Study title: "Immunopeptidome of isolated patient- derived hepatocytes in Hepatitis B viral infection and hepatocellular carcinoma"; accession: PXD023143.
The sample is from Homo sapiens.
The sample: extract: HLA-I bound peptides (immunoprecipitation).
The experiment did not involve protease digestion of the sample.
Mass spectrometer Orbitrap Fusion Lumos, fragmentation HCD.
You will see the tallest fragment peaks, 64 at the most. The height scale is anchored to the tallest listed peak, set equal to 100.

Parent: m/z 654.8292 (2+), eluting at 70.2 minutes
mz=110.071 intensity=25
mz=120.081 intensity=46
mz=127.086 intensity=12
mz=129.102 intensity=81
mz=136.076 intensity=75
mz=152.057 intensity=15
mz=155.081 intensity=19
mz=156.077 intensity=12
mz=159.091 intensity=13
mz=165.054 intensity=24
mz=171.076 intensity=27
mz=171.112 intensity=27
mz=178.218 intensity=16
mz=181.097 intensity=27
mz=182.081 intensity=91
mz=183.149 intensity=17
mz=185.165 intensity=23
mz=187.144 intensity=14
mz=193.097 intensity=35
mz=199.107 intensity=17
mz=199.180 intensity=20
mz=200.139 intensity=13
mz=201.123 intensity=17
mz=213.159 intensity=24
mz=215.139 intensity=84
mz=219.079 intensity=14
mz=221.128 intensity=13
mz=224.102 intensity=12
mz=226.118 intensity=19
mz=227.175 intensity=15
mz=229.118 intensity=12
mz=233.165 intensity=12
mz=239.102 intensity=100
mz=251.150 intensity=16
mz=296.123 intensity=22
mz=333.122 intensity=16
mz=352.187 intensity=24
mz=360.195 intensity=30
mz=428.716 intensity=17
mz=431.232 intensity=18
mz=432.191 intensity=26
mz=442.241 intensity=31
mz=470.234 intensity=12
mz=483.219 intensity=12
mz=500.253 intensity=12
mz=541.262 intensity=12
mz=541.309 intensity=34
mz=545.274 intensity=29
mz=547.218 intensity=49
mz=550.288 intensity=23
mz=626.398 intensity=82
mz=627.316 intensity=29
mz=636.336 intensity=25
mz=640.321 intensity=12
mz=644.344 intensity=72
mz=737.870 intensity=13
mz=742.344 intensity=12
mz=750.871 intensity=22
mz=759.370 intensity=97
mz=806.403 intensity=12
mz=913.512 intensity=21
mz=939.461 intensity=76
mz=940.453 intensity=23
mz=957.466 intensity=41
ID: LVM[Oxidation]ANVDPTIGY (prob. 99%)
Modified residues: oxidation on M3
Elemental formula: C58H93N13O19S
Calculated monoisotopic mass: 1307.6431 Da
Precursor error: +0.5 ppm
Intensity explained: 52%
Bonds covered: 9 of 11
Taxon: Homo sapiens
Observed mass: 1307.644 Da
Order not shown by the fragments: L1-V2, P8-T9
Peak annotations:
136.08	imm. Y
171.11	int IG
181.10	int PT-H2O
182.08	y1
185.17	a2
187.14	int TI-CO
199.11	int PT
213.16	b2
215.14	int TI
219.08	int M[Oxidation]A
239.10	y2
333.12	int M[Oxidation]AN
352.19	y3
360.20	b3
431.23	b4
432.19	int VM[Oxidation]AN
545.27	b5
550.29	y5
627.32	b6-NH3
644.34	b6
742.34	b7-NH3
759.37	b7
939.46	b9-H2O
957.47	b9